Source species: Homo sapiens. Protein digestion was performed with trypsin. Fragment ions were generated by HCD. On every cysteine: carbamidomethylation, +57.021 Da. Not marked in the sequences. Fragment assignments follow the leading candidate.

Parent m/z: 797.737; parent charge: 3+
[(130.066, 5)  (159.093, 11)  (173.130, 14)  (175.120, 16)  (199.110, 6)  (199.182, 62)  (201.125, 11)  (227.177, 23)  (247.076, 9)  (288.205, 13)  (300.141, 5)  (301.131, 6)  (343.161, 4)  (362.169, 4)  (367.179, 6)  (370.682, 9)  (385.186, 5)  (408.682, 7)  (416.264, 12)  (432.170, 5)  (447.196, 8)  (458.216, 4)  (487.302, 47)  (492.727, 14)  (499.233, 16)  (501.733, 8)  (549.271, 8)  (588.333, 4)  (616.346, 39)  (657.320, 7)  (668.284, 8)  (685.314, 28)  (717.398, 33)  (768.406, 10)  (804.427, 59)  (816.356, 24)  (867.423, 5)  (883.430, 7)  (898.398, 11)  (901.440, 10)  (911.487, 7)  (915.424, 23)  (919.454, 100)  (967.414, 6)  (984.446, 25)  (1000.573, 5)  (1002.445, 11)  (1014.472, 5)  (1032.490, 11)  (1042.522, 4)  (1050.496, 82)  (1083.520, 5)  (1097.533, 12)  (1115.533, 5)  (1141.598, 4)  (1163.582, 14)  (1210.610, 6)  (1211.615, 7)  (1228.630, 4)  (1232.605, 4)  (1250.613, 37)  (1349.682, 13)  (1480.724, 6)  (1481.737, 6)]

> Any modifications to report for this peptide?
No.

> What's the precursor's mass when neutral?
Neutral mass: 2390.189 Da; formula: (m/z − 1.00728) × 3.

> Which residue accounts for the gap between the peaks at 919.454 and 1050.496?
The match is methionine (M): gap 131.042, residue mass 131.040.

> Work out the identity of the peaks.
m/z 175.120: y1+ +R
m/z 288.205: y2+ +L
m/z 416.264: y3+ +Q
m/z 487.302: y4+ +A
m/z 616.346: y5+ +E
m/z 717.398: y6+ +T
m/z 804.427: y7+ +S
m/z 919.454: y8+ +D
m/z 1050.496: y9+ +M
m/z 1163.582: y10+ +I
m/z 1250.613: y11+ +S
m/z 1349.682: y12+ +V
m/z 1480.724: y13+ +M
m/z 227.177: b2+ +LI
m/z 911.487: b7+
m/z 1042.522: b8+ +M
m/z 1141.598: b9+ +V
m/z 1228.630: b10+ +S
m/z 901.440: y8-H2O+
m/z 1032.490: y9-H2O+
m/z 1232.605: y11-H2O+
m/z 1210.610: b10-H2O+
m/z 199.182: a2+
m/z 173.130: internal SI-CO
m/z 199.110: internal PT
m/z 201.125: internal SI
m/z 247.076: internal MD
m/z 301.131: internal WN
m/z 432.170: internal NWM
m/z 447.196: internal SIMD
m/z 499.233: internal PTWN
m/z 685.314: internal PTWNW
m/z 816.356: internal PTWNWM
m/z 159.093: immonium W
m/z 1211.615: b10-H2O+ 13C
m/z 1481.737: y13+ 13C

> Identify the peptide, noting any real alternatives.
LIPTWNWMVSIMDSTEAQLR
How sure: very high